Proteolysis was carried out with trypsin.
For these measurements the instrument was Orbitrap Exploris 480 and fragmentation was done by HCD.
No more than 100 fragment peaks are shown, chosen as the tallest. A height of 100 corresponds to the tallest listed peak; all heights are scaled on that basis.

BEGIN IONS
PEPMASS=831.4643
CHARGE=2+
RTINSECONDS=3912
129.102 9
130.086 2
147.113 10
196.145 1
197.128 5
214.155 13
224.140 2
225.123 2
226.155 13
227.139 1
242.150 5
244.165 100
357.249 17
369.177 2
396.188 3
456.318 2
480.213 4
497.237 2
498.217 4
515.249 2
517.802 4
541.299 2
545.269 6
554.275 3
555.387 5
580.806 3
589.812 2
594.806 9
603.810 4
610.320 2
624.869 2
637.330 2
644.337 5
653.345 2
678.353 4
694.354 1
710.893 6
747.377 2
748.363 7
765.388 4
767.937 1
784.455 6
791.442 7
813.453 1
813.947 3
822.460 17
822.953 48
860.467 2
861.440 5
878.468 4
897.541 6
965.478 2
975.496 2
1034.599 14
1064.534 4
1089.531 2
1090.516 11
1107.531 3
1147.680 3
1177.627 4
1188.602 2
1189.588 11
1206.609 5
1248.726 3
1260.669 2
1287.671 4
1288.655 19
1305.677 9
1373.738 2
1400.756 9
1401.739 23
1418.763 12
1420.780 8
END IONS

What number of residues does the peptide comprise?
Number of residues: 15.

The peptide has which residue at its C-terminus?
That is lysine (K).

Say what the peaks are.
y_1 +K 147.113
y_2 +P 244.165
y_3 +L 357.249
y_4 +V 456.318
y_5 +V 555.387
y_7 +ND 784.455
y_8 +I 897.541
y_9 +H 1034.599
y_9^2 517.802
y_10 +I 1147.680
y_11 +T 1248.726
y_11^2 624.869
y_13 +GD 1420.780
y_13^2 710.893
b_2 +QI 242.150
b_5 +GDT 515.249
b_7 +IH 765.388
b_8 +I 878.468
b_10^2 +ND 554.275
b_11 +V 1206.609
b_11^2 603.810
b_12 +V 1305.677
b_12^2 653.345
b_13 +L 1418.763
y_1-H2O 129.102
y_1-NH3 130.086
y_2-H2O 226.155
y_2-NH3 227.139
b_2-H2O 224.140
b_2-NH3 225.123
b_4-H2O 396.188
b_5-H2O 497.237
b_5-NH3 498.217
b_6-H2O 610.320
b_7-H2O 747.377
b_7-NH3 748.363
b_8-H2O 860.467
b_8-NH3 861.440
b_9-NH3 975.496
b_10-H2O 1089.531
b_10-NH3 1090.516
b_10-H2O^2 545.269
b_11-H2O 1188.602
b_11-NH3 1189.588
b_11-H2O^2 594.806
b_12-H2O 1287.671
b_12-NH3 1288.655
b_12-H2O^2 644.337
b_13-H2O 1400.756
b_13-NH3 1401.739
a_2 214.155
precursor-H2O^2 822.460
precursor-NH3^2 822.953

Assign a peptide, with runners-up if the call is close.
QIGDTIHINDVVLPK
Match confidence: near certain